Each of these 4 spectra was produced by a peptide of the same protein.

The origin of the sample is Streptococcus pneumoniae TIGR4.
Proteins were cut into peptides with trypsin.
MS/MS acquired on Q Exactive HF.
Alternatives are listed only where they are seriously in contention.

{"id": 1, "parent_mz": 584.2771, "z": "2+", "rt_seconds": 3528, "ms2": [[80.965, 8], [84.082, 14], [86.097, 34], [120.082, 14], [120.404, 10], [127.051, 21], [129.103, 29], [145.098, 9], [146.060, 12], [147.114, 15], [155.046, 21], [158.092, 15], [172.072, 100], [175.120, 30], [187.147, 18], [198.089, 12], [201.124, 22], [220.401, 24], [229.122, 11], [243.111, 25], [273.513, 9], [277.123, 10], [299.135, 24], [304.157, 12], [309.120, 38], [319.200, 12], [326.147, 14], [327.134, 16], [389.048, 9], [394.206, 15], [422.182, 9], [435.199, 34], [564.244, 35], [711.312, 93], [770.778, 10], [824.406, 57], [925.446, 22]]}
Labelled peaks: y_1 +R = 175.120, y_2 +E = 304.157, y_3 +M = 435.199, y_4 +E = 564.244, y_5 +F = 711.312, y_6 +L = 824.406, y_7 +T = 925.446, b_2 +GN = 172.072, b_3 +A = 243.111, y_1-NH3 = 158.092, b_2-NH3 = 155.046, b_4-H2O = 326.147, b_4-NH3 = 327.134, L/I immonium = 86.097, F immonium = 120.082
Putative IDs:
1. GNATLFEMER | 99%

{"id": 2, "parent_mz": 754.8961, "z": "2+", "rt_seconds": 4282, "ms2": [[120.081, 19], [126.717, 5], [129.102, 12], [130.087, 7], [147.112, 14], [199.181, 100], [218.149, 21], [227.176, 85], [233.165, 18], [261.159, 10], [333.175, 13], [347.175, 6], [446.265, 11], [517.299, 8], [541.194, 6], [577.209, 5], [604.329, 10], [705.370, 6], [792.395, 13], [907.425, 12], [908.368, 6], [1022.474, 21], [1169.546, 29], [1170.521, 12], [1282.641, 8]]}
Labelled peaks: y_1 +K = 147.112, y_2 +A = 218.149, y_3 +D = 333.175, y_4 +L = 446.265, y_5 +A = 517.299, y_6 +S = 604.329, y_7 +T = 705.370, y_8 +S = 792.395, y_9 +D = 907.425, y_10 +D = 1022.474, y_11 +F = 1169.546, y_12 +I = 1282.641, b_2 +IL = 227.176, y_1-H2O = 129.102, y_1-NH3 = 130.087, a_2 = 199.181, int IF-CO = 233.165, int IF = 261.159, F immonium = 120.081
Putative IDs:
1. ILIFDDSTSALDAK | 99%

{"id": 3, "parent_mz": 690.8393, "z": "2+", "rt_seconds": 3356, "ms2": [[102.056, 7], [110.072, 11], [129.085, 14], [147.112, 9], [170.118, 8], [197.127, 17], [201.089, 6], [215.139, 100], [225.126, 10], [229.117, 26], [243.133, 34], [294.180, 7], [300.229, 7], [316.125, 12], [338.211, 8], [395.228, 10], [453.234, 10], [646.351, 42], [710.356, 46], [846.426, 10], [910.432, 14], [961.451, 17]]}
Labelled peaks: y_1 +K = 147.112, y_2 +F = 294.180, y_3 +T = 395.228, y_6 +PAM(ox) = 710.356, y_8 +AE = 910.432, b_2 +EI = 243.133, y_6-CH4SO = 646.351, b_2-H2O = 225.126, b_4-H2O = 453.234, a_1 = 102.056, a_2 = 215.139, int LD = 229.117
Putative IDs:
1. EILDAEPAM(ox)TFK | 99%

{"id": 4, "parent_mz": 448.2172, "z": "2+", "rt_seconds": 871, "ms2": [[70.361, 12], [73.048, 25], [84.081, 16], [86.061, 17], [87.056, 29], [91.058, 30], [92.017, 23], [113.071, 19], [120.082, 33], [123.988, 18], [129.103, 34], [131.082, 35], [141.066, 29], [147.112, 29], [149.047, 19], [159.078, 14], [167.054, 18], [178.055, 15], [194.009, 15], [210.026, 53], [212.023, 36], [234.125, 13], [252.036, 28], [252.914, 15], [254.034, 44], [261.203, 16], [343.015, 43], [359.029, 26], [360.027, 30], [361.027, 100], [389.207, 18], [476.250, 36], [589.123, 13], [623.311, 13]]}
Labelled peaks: y_1 +K = 147.112, y_4 +GGQ = 389.207, y_5 +S = 476.250, y_6 +F = 623.311, b_2 +GT = 159.078, y_1-H2O = 129.103, b_2-H2O = 141.066, a_2 = 131.082, K-NH3 immonium = 84.081, N immonium = 87.056, F immonium = 120.082
Putative IDs:
1. GTNFSGGQK | 99%

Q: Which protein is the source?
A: ABC transporter, ATP-binding/permease protein (SP_2075, A0A0H2USC5).

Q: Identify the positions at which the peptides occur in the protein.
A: EILDAEPAMTFK (305-316), GNATLFEMER (427-436), GTNFSGGQK (462-470), ILIFDDSTSALDAK (485-498).

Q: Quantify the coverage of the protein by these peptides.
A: covered=45; length=564 residues; coverage=8%